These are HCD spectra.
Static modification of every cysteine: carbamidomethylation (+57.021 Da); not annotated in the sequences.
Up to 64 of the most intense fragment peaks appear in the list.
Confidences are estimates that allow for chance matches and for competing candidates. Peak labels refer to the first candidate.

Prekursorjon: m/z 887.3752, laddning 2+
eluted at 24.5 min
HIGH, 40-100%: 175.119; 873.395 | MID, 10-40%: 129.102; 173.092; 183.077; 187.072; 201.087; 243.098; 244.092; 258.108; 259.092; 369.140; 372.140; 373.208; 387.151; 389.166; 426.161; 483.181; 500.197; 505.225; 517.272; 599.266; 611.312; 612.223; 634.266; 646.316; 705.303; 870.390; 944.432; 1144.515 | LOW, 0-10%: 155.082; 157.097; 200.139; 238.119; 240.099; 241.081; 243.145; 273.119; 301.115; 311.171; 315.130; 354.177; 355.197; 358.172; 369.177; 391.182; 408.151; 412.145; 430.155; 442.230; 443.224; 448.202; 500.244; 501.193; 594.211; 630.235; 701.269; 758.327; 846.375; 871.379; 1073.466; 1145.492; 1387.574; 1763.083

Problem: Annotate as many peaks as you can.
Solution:
* 391.182 = y3 +KDE
* 448.202 = y4 +G
* 505.225 = y5 +G
* 634.266 = y6 +E
* 705.303 = y7 +A
* 873.395 = y9 +PA
* 944.432 = y10 +A
* 1073.466 = y11 +E
* 1144.515 = y12 +A
* 201.087 = b2 +EA
* 258.108 = b3 +G
* 387.151 = b4 +E
* 501.193 = b6 +GG
* 630.235 = b7 +E
* 701.269 = b8 +A
* 758.327 = y8-H2O
* 183.077 = b2-H2O
* 240.099 = b3-H2O
* 369.140 = b4-H2O
* 426.161 = b5-H2O
* 483.181 = b6-H2O
* 612.223 = b7-H2O
* 173.092 = a2
* 243.145 = int(GGK)
* 244.092 = int(GEG)
* 301.115 = int(GEGG)
* 311.171 = int(APAA)
* 315.130 = int(AGEG)
* 358.172 = int(GGKD)
* 369.177 = int(AEAP)

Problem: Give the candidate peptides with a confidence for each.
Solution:
#1 EAGEGGEAEAPAAEGGKDE (99%)

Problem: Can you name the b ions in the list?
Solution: b2, b3, b4, b6, b7 and b8.

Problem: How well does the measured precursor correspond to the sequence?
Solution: m/z calculated: 887.3741. Resulting error: +1.2 ppm.